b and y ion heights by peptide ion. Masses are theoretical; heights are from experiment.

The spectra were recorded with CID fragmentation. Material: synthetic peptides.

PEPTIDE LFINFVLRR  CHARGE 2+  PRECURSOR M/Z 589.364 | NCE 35
175.119  2856 (y1)
261.160  6548 (b2)
272.190  595 (y4^2+)
331.220  952 (y2)
345.724  476 (y5^2+)
374.244  833 (b3)
402.746  2024 (y6^2+)
444.304  1548 (y3)
459.288  3809 (y7^2+)
488.287  1190 (b4)
502.308  952 (b8^2+)
532.822  4880 (y8^2+)
543.373  2976 (y4)
635.355  833 (b5)
690.441  1786 (y5)
734.424  952 (b6)
804.484  2262 (y6)
847.508  357 (b7)
917.568  1190 (y7)
1003.609  10000 (b8)
1064.636  238 (y8)

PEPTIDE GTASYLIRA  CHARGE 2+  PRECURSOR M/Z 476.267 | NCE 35
159.076  300 (b2)
230.114  100 (b3)
246.156  1899 (y2)
317.146  700 (b4)
318.197  200 (y5^2+)
359.240  2100 (y3)
397.232  900 (y7^2+)
431.743  10000 (b8^2+)
447.756  200 (y8^2+)
472.324  700 (y4)
593.293  1000 (b6)
635.388  1600 (y5)
706.377  1300 (b7)
722.420  1200 (y6)
793.457  900 (y7)
862.478  100 (b8)

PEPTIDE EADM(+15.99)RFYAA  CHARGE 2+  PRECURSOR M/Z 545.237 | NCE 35
161.092  800 (y2)
201.087  300 (b2)
324.155  700 (y3)
387.684  100 (y6^2+)
445.197  800 (y7^2+)
463.149  200 (b4)
465.195  1400 (b7^2+)
471.224  400 (y4)
480.716  200 (y8^2+)
500.713  10000 (b8^2+)
619.250  200 (b5)
627.325  400 (y5)
766.319  700 (b6)
774.360  300 (y6)
889.387  600 (y7)
929.382  1801 (b7)
1000.419  100 (b8)

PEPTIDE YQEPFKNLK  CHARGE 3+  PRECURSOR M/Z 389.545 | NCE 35
130.602  476 (y2^2+)
147.113  4048 (y1)
187.624  238 (y3^2+)
260.197  238 (y2)
292.129  3096 (b2)
325.205  476 (y5^2+)
374.240  6904 (y3)
421.172  1428 (b3)
438.253  2620 (y7^2+)
454.219  238 (b7^2+)
502.335  10000 (y4)
510.761  952 (b8^2+)
518.225  476 (b4)
746.456  714 (y6)

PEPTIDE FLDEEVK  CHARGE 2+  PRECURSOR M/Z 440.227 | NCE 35
147.113  200 (y1)
246.181  700 (y2)
261.160  2400 (b2)
375.224  200 (y3)
376.187  400 (b3)
504.266  500 (y4)
505.229  200 (b4)
619.293  10000 (y5)
634.272  400 (b5)
732.377  900 (y6)
733.340  500 (b6)

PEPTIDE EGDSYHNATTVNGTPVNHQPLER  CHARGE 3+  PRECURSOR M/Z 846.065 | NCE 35
390.212  378 (y6^2+)
447.233  566 (y7^2+)
496.767  378 (y8^2+)
514.298  5474 (y4)
545.294  7549 (y9^2+)
588.252  189 (b11^2+)
595.817  944 (y10^2+)
624.328  1321 (y11^2+)
642.357  2452 (y5)
645.273  566 (b12^2+)
673.784  566 (b13^2+)
681.350  2642 (y12^2+)
689.253  1321 (b6)
724.308  378 (b14^2+)
730.884  2642 (y13^2+)
772.834  378 (b15^2+)
779.416  2075 (y6)
781.408  2075 (y14^2+)
803.295  2642 (b7)
822.368  378 (b16^2+)
831.932  1887 (y15^2+)
867.450  2830 (y16^2+)
874.333  944 (b8)
893.459  2264 (y7)
924.472  6040 (y17^2+)
947.919  944 (b18^2+)
975.380  755 (b9)
993.001  6982 (y18^2+)
1011.949  2452 (b19^2+)
1074.533  1321 (y19^2+)
1076.428  378 (b10)
1089.580  10000 (y9)
1118.049  566 (y20^2+)
1175.496  944 (b11)
1181.538  944 (b22^2+)
1190.628  378 (y10)
1247.649  566 (y11)
1289.539  378 (b12)
1346.561  189 (b13)
1361.692  566 (y12)
1447.608  1132 (b14)

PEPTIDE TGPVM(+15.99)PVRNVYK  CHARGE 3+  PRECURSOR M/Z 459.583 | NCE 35
159.076  606 (b2)
438.259  909 (y7^2+)
511.776  1212 (y8^2+)
561.310  1212 (y9^2+)
609.837  10000 (y10^2+)
638.348  1818 (y11^2+)

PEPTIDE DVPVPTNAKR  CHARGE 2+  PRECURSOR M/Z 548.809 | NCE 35
215.103  200 (b2)
312.155  500 (b3)
343.701  1400 (y6^2+)
411.224  300 (b4)
441.761  10000 (y8^2+)
491.296  1801 (y9^2+)
686.394  3301 (y6)
785.463  200 (y7)
882.516  900 (y8)

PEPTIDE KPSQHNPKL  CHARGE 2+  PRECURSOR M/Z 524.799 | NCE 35
226.155  2075 (b2)
260.197  378 (y2)
289.656  378 (b5^2+)
313.187  378 (b3)
346.677  378 (b6^2+)
357.250  1510 (y3)
395.204  1321 (b7^2+)
412.225  378 (y7^2+)
441.246  944 (b4)
459.251  10000 (b8^2+)
460.751  3774 (y8^2+)
471.293  2264 (y4)
578.305  755 (b5)
608.352  378 (y5)
692.347  3020 (b6)
736.410  566 (y6)
789.400  944 (b7)
823.442  378 (y7)
920.495  1132 (y8)

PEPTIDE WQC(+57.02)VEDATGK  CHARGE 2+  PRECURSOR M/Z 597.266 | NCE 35
204.134  700 (y2)
305.182  500 (y3)
315.145  2500 (b2)
376.219  800 (y4)
475.176  800 (b3)
491.246  800 (y5)
504.227  400 (y9^2+)
574.244  500 (b4)
620.289  1300 (y6)
703.287  200 (b5)
719.357  1899 (y7)
818.314  500 (b6)
879.388  10000 (y8)
889.351  100 (b7)
990.399  900 (b8)
1007.446  400 (y9)